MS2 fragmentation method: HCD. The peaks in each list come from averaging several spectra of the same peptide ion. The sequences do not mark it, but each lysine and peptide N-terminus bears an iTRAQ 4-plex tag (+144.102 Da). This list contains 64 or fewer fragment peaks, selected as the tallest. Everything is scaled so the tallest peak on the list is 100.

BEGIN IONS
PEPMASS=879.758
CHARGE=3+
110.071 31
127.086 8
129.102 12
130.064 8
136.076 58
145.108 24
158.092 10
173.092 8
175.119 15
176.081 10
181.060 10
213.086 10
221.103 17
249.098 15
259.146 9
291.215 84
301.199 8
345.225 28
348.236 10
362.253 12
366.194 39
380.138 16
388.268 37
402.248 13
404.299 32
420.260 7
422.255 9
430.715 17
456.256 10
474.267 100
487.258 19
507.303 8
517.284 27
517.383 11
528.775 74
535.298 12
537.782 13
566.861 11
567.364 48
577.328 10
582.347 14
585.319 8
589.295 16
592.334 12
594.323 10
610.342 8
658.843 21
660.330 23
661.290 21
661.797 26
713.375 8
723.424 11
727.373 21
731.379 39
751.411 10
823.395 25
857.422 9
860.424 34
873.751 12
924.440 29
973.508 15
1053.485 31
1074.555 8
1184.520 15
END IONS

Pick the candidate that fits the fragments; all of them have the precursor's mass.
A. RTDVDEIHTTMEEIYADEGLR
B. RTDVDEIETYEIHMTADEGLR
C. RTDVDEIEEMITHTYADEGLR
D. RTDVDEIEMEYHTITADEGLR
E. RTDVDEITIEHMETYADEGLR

Final answer: E, RTDVDEITIEHMETYADEGLR. Counting the matched b and y ions gives 16 for A, 15 for B, 18 for C, 15 for D and 24 for E.

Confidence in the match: confident
Fragment matches: 110.071 = imm H; 136.076 = imm Y; 145.108 = intact tag; 158.092 = y1-17; 175.119 = y1; 259.146 = b3^2; 345.225 = y3; 366.194 = b5^2; 430.715 = b6^2; 456.256 = y4-18; 474.267 = y4; 487.258 = b7^2; 517.284 = b3; 528.775 = b8-18^2; 537.782 = b8^2; 585.319 = b9-18^2; 589.295 = y5; 594.323 = b9^2; 658.843 = b10^2; 660.330 = y6; 661.290 = y11^2; 661.797 = y11^2 13C; 713.375 = b5-18; 727.373 = b11^2; 731.379 = b5; 823.395 = y7; 857.422 = b13^2; 860.424 = b6; 873.751 = precursor-18^3; 924.440 = y8; 973.508 = b7; 1053.485 = y9; 1074.555 = b8; 1184.520 = y10